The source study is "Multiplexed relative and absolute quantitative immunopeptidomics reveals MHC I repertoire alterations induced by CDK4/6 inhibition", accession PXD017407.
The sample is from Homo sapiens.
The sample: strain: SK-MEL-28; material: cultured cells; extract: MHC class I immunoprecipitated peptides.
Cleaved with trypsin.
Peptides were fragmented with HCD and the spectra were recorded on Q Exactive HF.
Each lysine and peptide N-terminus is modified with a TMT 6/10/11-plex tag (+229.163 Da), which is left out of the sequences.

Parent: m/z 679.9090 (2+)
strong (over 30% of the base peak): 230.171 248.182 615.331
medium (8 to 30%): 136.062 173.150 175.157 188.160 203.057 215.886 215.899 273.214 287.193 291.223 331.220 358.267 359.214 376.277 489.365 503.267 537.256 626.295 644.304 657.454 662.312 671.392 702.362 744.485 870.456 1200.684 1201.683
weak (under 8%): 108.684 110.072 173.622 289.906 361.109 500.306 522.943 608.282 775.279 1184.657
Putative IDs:
* GVNDSPALK 99%
Calculated monoisotopic mass: 1357.7971 Da
Precursor mass error: +4.7 ppm
Backbone bonds with an ion: 6 of 8
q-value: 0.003
Cleavage: one end was not made by the enzyme
Residues the ladder does not order: V2-N3, P6-A7
Peak annotations:
m/z 230.171: cleaved tag
m/z 615.331: b(4)+
m/z 744.485: y(5)+
m/z 376.277: y(1)+
m/z 657.454: y(4)+
m/z 671.392: prec-NH3++
m/z 702.362: b(5)+
m/z 287.193: b(1)+
m/z 870.456: b(7)+
m/z 358.267: a(2)+
m/z 489.365: y(2)+
m/z 500.306: b(3)+